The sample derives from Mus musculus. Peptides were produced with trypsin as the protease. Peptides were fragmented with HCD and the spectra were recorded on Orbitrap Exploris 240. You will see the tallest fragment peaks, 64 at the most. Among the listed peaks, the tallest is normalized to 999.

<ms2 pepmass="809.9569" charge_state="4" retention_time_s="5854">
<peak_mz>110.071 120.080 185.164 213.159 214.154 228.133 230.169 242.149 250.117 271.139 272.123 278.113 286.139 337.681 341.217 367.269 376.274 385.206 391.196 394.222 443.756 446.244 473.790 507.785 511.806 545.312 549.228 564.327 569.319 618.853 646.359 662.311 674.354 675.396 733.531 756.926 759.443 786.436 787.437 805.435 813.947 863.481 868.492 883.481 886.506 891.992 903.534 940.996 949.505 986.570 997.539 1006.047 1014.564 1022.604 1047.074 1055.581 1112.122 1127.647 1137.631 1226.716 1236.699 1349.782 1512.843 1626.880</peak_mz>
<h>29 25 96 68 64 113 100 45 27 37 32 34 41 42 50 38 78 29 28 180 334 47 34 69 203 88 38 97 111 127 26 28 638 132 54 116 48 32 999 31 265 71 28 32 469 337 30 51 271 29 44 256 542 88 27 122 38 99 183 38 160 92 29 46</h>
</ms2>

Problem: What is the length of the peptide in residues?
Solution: 22 residues in total.

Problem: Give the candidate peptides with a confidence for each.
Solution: (+229.16)-SEVELVQIVIDGVNYLVDC(+57.02)EK(+229.16)K(+229.16)
Chance of being right: 99%

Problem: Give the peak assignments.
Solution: 185.16 internal-LV-CO, 213.16 internal-LV, 214.15 internal-QI-CO, 228.13 internal-VQ, 230.17 tag ion, 242.15 internal-QI, 250.12 internal-NY-CO, 271.14 internal-GVN, 272.12 internal-DGV, 278.11 internal-NY, 286.14 internal-IDG, 341.22 internal-LVQ, 367.27 y2(2+), 376.27 y1, 385.21 internal-VIDG, 391.20 internal-NYL, 446.24 b2, 511.81 y4(2+), 545.31 b3, 569.32 y5(2+), 618.85 y6(2+), 646.36 a4, 674.35 b4, 675.40 y7(2+), 733.53 y2, 756.93 y8(2+), 759.44 a5, 787.44 b5, 805.44 y9-NH3(2+), 813.95 y9(2+), 863.48 y10(2+), 868.49 b6-H2O, 883.48 y11-NH3(2+), 886.51 b6, 891.99 y11(2+), 941.00 y12-NH3(2+), 949.51 y12(2+), 986.57 a7, 997.54 b7-NH3, 1006.05 y13(2+), 1014.56 b7, 1022.60 y4, 1047.07 y14-NH3(2+), 1055.58 y14(2+), 1112.12 y15(2+), 1127.65 b8, 1137.63 y5, 1226.72 b9, 1236.70 y6, 1349.78 y7, 1512.84 y8, 1626.88 y9

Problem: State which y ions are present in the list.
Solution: y1, y2, y4, y5, y6, y7, y8, y9, y10, y11, y12, y13, y14 and y15.